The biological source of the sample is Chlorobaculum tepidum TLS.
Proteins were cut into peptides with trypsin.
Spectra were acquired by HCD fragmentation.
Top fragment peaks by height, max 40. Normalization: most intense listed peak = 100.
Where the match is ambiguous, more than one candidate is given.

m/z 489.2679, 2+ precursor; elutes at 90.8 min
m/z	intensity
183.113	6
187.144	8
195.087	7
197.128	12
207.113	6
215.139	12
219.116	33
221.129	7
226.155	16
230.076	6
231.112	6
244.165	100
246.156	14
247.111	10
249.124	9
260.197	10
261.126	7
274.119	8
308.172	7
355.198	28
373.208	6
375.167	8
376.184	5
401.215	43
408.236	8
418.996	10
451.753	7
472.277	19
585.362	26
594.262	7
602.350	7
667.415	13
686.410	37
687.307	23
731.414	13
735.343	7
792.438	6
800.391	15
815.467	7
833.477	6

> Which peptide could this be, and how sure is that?
#1 GSFTLVEPK	confident

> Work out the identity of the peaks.
187.144: internal-TL-CO | 197.128: internal-TL-H2O | 215.139: internal-TL | 221.129: internal-FT-CO | 226.155: y2-H2O | 231.112: internal-FT-H2O | 244.165: y2 | 249.124: internal-FT | 274.119: b3-H2O | 355.198: y3-H2O | 373.208: y3 | 375.167: b4-H2O | 408.236: y7-H2O 2+ | 451.753: y8-H2O 2+ | 472.277: y4 | 585.362: y5 | 686.410: y6 | 815.467: y7-H2O | 833.477: y7

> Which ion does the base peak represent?
m/z 244.165: y2, the last 2 residues (PK), charge 1+.

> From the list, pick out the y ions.
y2, y3, y4, y5, y6 and y7.